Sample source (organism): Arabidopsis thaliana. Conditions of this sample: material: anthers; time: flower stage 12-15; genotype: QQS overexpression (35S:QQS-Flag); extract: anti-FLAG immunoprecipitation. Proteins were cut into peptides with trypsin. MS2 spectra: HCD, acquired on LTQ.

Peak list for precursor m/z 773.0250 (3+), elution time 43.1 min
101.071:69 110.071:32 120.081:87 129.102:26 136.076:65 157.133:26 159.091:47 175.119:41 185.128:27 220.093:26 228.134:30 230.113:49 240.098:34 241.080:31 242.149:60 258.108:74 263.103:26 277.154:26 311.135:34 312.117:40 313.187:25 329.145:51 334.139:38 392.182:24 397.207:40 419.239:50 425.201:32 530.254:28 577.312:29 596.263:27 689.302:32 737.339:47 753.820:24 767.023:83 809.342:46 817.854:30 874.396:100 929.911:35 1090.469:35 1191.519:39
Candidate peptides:
- QEALQLQEWTSEHC(+57.02)SAPFR - 0.99
Mods: carbamidomethylation on C14; Mass error: -2.7 ppm; Share of listed intensity explained: 80%; Cleavages seen: 12 of 18; Neutral mass: 2316.053 Da
Assignments: 101.071 = a1; 110.071 = immonium H; 120.081 = immonium F; 157.133 = int AL-CO; 159.091 = immonium W; 175.119 = y1; 185.128 = int AL; 230.113 = a2; 240.098 = b2-H2O; 241.080 = b2-NH3; 242.149 = int LQ; 258.108 = b2; 311.135 = b3-H2O; 312.117 = b3-NH3; 313.187 = int ALQ; 329.145 = b3; 419.239 = y3; 425.201 = b4-NH3; 577.312 = y5; 596.263 = y10(2+); 689.302 = y11(2+); 737.339 = y6; 753.820 = y12(2+); 767.023 = prec-H2O(3+); 809.342 = y13-NH3(2+); 817.854 = y13(2+); 874.396 = y7; 929.911 = y15-NH3(2+); 1090.469 = y9; 1191.519 = y10